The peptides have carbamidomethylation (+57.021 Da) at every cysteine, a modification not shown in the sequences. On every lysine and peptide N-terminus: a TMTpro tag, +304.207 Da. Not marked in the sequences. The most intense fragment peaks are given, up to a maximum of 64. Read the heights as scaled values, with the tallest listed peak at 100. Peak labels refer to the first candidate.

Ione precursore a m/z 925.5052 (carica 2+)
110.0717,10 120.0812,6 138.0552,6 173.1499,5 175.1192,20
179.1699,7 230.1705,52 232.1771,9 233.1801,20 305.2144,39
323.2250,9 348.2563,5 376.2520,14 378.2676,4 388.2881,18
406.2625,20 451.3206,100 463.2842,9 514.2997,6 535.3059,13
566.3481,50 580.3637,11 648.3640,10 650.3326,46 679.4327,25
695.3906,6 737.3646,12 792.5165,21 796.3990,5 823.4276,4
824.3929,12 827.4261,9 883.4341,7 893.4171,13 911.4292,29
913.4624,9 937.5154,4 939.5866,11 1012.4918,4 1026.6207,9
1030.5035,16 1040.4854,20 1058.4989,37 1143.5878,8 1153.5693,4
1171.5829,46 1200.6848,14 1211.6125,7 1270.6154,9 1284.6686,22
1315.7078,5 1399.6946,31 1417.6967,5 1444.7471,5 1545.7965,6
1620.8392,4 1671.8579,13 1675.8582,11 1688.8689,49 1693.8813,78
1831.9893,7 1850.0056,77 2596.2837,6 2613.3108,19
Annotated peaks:
y1 +K	451.3206
y2 +D	566.3481
y3 +I	679.4327
y4 +L	792.5165
y5 +F	939.5866
y6 +S	1026.6207
y8 +SS	1200.6848
y9 +D	1315.7078
y10 +E	1444.7471
b1 +T	406.2625
b2 +E	535.3059
b3 +D	650.3326
b4 +S	737.3646
b5 +S	824.3929
b6 +S	911.4292
b7 +F	1058.4989
b8 +L	1171.5829
b9 +I	1284.6686
b10 +D	1399.6946
b6-H2O	893.4171
b7-H2O	1040.4854
b8-H2O	1153.5693
a1	378.2676
a5	796.3990
a6	883.4341
a7	1030.5035
a8	1143.5878
prec	1850.0056
imm F	120.0812
intact tag	305.2144
Candidates, best first:
1. TEDSSSFLIDK	0.99
Mods: only the fixed ones | Theoretical neutral mass: 1848.9966 Da | Explained intensity: 60% | Cleavages seen: 10 of 10 | Taxon: Homo sapiens

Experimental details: Species: Homo sapiens. The proteins underwent trypsin digestion. For these measurements the instrument was Q Exactive HF-X. Processing: isotope clusters collapsed and converted to charge 1; other peaks left as measured.